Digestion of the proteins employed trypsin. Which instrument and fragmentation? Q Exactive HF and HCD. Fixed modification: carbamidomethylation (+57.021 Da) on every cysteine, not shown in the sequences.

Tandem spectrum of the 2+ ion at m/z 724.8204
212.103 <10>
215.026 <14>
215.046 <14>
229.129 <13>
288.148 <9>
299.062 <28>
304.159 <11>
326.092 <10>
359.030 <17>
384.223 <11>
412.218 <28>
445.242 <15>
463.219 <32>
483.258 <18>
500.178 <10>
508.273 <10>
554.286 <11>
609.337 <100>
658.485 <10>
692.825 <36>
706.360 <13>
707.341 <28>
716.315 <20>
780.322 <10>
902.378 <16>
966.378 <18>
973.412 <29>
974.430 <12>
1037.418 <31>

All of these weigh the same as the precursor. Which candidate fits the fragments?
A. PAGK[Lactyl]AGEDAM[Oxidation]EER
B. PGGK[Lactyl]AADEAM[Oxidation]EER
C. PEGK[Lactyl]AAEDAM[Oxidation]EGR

Pick B, PGGK[Lactyl]AADEAM[Oxidation]EER. Ion matches (b and y): 2 for A, 8 for B and 0 for C.

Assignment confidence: 0.90
Ion assignments:
m/z 304.159: y2 +ER
m/z 780.322: y6
m/z 966.378: y8 +AD
m/z 1037.418: y9 +A
m/z 212.103: b3 +PGG
m/z 412.218: b4 +K[Lactyl]
m/z 483.258: b5 +A
m/z 554.286: b6 +A
m/z 902.378: y8-CH4SO
m/z 384.223: a4
m/z 716.315: p-NH3++